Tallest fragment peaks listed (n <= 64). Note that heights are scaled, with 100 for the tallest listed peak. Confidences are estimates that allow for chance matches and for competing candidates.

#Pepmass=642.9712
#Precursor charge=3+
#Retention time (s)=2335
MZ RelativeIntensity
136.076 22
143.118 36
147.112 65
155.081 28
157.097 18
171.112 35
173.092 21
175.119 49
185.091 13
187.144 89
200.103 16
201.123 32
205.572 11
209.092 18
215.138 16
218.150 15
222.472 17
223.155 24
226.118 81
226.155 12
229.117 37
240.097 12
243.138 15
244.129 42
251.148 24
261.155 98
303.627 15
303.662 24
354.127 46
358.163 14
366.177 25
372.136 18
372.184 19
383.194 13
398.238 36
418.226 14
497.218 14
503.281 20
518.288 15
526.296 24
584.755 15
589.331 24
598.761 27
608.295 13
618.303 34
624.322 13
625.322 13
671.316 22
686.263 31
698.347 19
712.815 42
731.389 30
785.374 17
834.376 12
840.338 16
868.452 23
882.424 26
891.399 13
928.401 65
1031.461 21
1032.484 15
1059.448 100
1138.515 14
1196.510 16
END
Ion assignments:
147.11  y1 +K
261.16  y2 +N
503.28  y4 +LE
618.30  y5 +D
731.39  y6 +I
868.45  y7 +H
171.11  b2 +VA
671.32  b6
928.40  b8 +QE
1059.45  b9 +M
1196.51  b10 +H
598.76  b10++
712.82  b12++ +ID
244.13  y2-NH3
372.18  y3-H2O
243.14  y4-H2O++
143.12  a2
1031.46  a9
358.16  int(DLE)
366.18  int(HID)
497.22  int(MHID)
Putative peptide: VANDRDQEMHIDLENK
Posterior probability: 0.99
Mods: none
Error: +0.8 ppm
Explained intensity: 43%
Bond coverage: 9 of 15
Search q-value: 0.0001
Measured neutral mass: 1925.892 Da
Residues whose order the peaks leave open: V1-A2, N3-D6, Q7-E8, L13-E14

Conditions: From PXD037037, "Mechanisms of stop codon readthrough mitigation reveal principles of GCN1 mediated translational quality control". Species listed for the study: Caenorhabditis elegans and Homo sapiens. Digested with trypsin. Fragment spectra were generated by HCD and measured on Q Exactive HF.